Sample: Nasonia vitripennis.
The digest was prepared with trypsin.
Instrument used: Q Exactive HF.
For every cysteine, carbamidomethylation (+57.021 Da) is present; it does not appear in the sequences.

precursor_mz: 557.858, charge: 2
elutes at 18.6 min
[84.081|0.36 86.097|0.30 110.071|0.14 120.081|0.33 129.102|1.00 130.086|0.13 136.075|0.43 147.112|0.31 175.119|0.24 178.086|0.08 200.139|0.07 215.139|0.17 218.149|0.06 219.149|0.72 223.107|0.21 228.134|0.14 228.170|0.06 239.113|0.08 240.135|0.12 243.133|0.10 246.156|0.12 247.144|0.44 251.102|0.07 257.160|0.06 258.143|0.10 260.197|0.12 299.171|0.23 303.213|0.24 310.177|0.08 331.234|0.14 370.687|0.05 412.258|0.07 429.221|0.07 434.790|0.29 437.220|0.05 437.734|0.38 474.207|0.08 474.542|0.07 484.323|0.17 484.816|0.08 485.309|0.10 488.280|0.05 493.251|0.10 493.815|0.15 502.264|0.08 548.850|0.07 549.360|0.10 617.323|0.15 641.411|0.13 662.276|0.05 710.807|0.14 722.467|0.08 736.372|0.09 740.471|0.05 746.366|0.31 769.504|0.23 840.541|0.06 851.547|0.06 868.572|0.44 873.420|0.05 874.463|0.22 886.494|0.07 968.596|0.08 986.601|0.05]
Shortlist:
- FVVKRPIQK [99%]
Molecular formula: C53H91N15O11
Calculated monoisotopic mass: 1113.7022 Da
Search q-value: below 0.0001
Measured neutral mass: 1113.701 Da
Order not fixed by the main ion series: P6-I7
Ions assigned: 129.102: y1-H2O+, 219.149: a2+, 247.144: b2+, 868.572: y7+, 84.081: imm K-NH3, 120.081: imm F, 147.112: y1+, 86.097: imm L/I, 434.790: y7++, 769.504: y6+, 484.323: y8++, 641.411: y5+, 130.086: y1-NH3+, 485.309: y4+, 258.143: y2-NH3+, 968.596: b8+, 548.850: parent-H2O++, 412.258: b7-NH3++, 840.541: b7+, 851.547: y7-NH3+, 257.160: y2-H2O+